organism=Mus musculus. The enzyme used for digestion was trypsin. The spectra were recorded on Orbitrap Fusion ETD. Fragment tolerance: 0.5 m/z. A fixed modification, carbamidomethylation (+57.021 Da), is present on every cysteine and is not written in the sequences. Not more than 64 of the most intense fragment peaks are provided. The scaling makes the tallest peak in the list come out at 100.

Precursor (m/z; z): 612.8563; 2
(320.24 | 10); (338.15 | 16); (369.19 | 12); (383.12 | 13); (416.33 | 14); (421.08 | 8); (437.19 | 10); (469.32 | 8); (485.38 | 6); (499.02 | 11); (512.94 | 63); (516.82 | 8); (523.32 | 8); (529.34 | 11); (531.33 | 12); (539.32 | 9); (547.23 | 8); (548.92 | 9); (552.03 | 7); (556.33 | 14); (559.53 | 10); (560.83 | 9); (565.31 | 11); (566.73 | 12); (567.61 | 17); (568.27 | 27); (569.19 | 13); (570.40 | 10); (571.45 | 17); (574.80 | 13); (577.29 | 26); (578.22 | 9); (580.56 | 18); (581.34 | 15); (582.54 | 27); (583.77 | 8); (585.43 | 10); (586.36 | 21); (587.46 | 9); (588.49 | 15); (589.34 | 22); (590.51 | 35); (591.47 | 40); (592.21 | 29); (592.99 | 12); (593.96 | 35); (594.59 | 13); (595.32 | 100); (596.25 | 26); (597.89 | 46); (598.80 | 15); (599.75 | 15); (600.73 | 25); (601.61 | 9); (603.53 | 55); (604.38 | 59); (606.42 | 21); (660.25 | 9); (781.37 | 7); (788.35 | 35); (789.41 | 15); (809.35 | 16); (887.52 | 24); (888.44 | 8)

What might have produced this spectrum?
SIHVKEDKIR, secure, 99%

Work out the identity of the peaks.
416.33 -> y3 +KIR; 531.33 -> y4 +D; 660.25 -> y5 +E; 788.35 -> y6 +K; 887.52 -> y7 +V; 512.94 -> y8^2+ +H; 338.15 -> b3 +SIH; 437.19 -> b4 +V; 565.31 -> b5 +K; 809.35 -> b7 +ED; 469.32 -> b8^2+ +K; 320.24 -> b3-H2O; 547.23 -> b5-H2O; 781.37 -> a7; 603.53 -> prec-H2O^2+; 789.41 -> y6 isotope; 888.44 -> y7 isotope